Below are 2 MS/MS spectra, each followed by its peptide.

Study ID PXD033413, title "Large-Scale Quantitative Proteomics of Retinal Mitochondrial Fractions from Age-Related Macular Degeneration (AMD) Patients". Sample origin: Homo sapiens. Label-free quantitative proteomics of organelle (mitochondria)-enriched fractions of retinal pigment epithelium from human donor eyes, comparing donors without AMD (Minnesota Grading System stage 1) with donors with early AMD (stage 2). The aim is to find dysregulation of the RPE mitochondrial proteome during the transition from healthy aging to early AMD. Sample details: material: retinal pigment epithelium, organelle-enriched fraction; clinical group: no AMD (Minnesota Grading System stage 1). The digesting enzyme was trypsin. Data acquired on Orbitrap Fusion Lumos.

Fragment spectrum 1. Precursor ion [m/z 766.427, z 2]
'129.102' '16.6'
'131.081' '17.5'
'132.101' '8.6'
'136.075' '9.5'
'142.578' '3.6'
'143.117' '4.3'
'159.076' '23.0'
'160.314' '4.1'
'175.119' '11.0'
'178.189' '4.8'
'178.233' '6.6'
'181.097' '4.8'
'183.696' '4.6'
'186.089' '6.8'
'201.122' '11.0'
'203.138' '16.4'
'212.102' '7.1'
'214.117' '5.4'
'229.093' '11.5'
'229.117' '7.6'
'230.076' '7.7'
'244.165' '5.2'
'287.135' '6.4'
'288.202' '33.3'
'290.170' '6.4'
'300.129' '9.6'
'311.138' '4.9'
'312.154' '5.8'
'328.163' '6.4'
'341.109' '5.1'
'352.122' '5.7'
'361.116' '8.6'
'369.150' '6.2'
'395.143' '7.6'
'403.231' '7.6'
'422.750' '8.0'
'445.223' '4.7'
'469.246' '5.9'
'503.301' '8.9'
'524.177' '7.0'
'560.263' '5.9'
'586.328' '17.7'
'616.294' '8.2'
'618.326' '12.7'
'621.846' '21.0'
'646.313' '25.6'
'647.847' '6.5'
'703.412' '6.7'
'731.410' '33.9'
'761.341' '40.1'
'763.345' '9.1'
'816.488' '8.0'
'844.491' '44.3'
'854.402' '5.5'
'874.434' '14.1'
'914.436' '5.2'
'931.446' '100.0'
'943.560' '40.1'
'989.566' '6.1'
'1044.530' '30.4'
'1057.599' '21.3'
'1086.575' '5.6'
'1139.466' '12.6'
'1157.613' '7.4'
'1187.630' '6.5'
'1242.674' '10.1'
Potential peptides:
- KFGGIDILVNNASAI - 0.99
Elemental formula: C69H114N18O21; Bonds covered: 10 of 14; Cleavage: one end was not made by the enzyme; Order not shown by the fragments: K1-I5
Explained peaks: y1 = 132.101, y2 = 203.138, y3 = 290.170, int NNA = 300.129, int VNN = 328.163, b8++ = 422.750, b5 = 503.301, b11++ = 586.328, b6 = 618.326, b12++ = 621.846, a7 = 703.412, b7 = 731.410, b8 = 844.491, b9 = 943.560, b10 = 1057.599, b12 = 1242.674

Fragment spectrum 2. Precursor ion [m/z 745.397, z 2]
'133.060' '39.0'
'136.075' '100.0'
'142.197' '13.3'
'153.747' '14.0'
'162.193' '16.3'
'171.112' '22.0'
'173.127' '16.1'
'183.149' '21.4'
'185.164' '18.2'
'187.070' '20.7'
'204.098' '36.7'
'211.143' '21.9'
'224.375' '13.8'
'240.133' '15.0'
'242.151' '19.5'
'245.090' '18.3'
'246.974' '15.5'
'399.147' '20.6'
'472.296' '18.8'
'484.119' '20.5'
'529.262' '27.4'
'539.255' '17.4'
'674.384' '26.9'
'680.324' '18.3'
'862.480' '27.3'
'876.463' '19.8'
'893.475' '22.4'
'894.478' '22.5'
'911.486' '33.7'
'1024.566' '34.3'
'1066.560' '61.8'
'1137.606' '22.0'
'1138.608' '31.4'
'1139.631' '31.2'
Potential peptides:
- VAEQTPLTALYVAN - 0.90
Elemental formula: C67H108N16O22; Bonds covered: 6 of 13; Cleavage: one end was not made by the enzyme; Order not shown by the fragments: V1-A2, E3-T5, P6-A9, Y11-V12
Explained peaks: y1 = 133.060, imm Y = 136.075, b2 = 171.112, y2-NH3 = 187.070, y2 = 204.098, b5 = 529.262, b9-H2O = 893.475, b9-H2O M+1 = 894.478, b9 = 911.486, b10 = 1024.566